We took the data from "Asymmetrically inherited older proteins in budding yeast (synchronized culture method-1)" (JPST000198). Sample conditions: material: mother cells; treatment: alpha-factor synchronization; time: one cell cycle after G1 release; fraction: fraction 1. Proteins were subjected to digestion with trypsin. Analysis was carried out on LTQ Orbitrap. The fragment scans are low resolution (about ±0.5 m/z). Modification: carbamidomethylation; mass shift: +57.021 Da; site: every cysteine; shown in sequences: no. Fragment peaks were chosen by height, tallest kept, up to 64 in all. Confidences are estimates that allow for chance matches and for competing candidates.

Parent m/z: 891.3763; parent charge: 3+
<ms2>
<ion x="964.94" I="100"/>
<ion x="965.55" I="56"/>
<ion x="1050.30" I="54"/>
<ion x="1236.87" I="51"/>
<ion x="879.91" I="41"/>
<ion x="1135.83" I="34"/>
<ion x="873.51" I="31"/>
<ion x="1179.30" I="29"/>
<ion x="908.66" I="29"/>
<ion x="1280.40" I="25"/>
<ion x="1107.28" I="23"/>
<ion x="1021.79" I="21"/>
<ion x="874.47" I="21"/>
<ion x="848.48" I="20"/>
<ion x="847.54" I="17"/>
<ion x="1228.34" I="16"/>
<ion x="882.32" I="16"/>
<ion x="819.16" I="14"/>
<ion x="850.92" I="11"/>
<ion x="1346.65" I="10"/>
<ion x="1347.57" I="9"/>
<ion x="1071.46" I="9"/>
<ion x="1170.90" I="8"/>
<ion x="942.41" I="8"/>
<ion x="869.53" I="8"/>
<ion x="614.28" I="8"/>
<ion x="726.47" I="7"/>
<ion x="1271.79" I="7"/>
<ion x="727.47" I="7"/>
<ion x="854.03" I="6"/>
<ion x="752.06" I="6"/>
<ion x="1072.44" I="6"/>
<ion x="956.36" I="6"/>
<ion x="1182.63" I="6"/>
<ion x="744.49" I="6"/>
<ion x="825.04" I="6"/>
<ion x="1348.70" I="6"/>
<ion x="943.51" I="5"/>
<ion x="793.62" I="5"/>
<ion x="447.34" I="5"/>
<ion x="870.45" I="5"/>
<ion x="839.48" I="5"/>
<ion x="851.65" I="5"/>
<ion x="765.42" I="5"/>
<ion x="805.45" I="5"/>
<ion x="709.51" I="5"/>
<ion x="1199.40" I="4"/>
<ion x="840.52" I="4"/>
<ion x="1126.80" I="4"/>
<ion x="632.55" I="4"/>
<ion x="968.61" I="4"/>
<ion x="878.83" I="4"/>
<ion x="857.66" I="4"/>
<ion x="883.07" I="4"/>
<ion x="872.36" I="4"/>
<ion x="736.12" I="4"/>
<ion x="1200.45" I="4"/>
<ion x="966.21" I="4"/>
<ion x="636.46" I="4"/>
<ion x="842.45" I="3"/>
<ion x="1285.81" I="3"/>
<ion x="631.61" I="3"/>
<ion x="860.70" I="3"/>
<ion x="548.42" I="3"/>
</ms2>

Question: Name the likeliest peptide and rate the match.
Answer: ISDSGNGIIDDDDEEEYQETHYK
Probability correct: 99%

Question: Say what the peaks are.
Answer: {"y3 +HYK": 447.34, "y4 +T": 548.42, "y6 +QE": 805.45, "y7 +Y": 968.61, "y13(2+)": 850.92, "y14(2+) +D": 908.66, "y15(2+) +I": 964.94, "y16(2+) +I": 1021.79, "y17(2+) +G": 1050.30, "y18(2+) +N": 1107.28, "y19(2+) +G": 1135.83, "y20(2+) +S": 1179.30, "y21(2+) +D": 1236.87, "y22(2+) +S": 1280.40, "b8": 744.49, "b9-18": 839.48}

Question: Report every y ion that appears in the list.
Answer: y3, y4, y6, y7, y13, y14, y15, y16, y17, y18, y19, y20, y21 and y22.

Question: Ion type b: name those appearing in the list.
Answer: b8.